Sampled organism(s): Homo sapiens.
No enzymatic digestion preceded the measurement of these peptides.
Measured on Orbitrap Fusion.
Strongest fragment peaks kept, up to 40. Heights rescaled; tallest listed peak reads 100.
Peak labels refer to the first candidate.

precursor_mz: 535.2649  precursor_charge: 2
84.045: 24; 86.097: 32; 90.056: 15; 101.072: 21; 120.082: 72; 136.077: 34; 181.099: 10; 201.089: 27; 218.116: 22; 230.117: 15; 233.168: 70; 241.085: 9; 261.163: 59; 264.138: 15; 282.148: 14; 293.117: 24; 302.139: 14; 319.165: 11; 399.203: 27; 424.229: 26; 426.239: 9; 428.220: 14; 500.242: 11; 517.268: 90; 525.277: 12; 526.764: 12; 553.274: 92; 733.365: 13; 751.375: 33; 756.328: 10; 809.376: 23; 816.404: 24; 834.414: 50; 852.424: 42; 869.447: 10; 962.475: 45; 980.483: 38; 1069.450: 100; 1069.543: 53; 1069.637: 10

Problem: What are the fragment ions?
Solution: b4 at 553.274 | y5 at 517.268 | Imm-F at 120.082 | a2 at 233.168 | b2 at 261.163 | b7-H2O at 834.414 | b8-H2O at 962.475 | b7 at 852.424 | b8 at 980.483 | Imm-Y at 136.077 | b6 at 751.375 | Imm-L/I at 86.097 | y2-NH3 at 201.089 | b3 at 424.229 | internal-YE at 293.117 | Imm-E-H2O at 84.045 | y7 at 809.376 | y2 at 218.116 | Imm-Q at 101.072 | internal-TQ at 230.117 | y1 at 90.056 | internal-PTTQ at 428.220 | y3-NH3 at 302.139 | b6-H2O at 733.365 | a4 at 525.277 | y5-NH3 at 500.242 | y3 at 319.165

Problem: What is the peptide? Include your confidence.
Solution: FLYEPTTQA [0.99]

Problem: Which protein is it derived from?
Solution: Histone-lysine N-methyltransferase, H3 lysine-36 specific (NSD1, Q96L73), residues 2547 to 2555.

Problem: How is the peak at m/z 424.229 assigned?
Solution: What appears at m/z 424.229 is b3, namely the first 3 residues (FLY), charge 1+.

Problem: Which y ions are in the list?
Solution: y1, y2, y3, y5 and y7.